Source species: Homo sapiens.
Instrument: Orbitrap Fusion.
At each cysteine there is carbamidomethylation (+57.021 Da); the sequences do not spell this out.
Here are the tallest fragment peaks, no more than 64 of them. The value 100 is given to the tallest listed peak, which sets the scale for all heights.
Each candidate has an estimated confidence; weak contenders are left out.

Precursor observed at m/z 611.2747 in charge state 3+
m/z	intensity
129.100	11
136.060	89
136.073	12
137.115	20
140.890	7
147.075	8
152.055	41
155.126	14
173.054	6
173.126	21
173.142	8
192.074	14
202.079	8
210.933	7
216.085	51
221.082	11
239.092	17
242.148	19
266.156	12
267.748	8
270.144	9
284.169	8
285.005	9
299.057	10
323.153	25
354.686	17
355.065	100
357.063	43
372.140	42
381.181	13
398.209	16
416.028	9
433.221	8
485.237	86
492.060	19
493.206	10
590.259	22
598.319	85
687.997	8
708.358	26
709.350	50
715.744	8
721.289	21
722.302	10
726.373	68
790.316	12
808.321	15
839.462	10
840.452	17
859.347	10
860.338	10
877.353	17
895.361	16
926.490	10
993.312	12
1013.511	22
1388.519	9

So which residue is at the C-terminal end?
Residue: lysine (K).

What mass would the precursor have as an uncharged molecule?
Subtract 1.00728 from the m/z and multiply the result by 3: 1830.802 Da.

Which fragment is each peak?
y1	155.13
y2	284.17
y3	398.21
y4	485.24
y5	598.32
y6	726.37
y7	839.46
y8	926.49
y9	1013.51
b2	173.05
b9	993.31
y1-H2O	137.12
y2-H2O	266.16
y3-NH3	381.18
y6-H2O	708.36
y6-NH3	709.35
y6-H2O^2+	354.69
b5-H3PO4	493.21
b6-H3PO4	590.26
b7-H3PO4	721.29
b8-H3PO4	808.32
b9-H3PO4	895.36
int. SN	202.08
int. LQ	242.15
b7-H3PO4 M+1	722.30

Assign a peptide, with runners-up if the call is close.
{"DGDK(+8.01)S(+79.97)PMSSLQISNEK(+8.01)": "99%"}

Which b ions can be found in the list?
b2 and b9.

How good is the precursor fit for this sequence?
Referenced to the computed m/z of 611.2753, the error is -1.0 ppm.

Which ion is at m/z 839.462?
Identity of m/z 839.462: y7 - the last 7 residues (LQISNEK), charge 1+.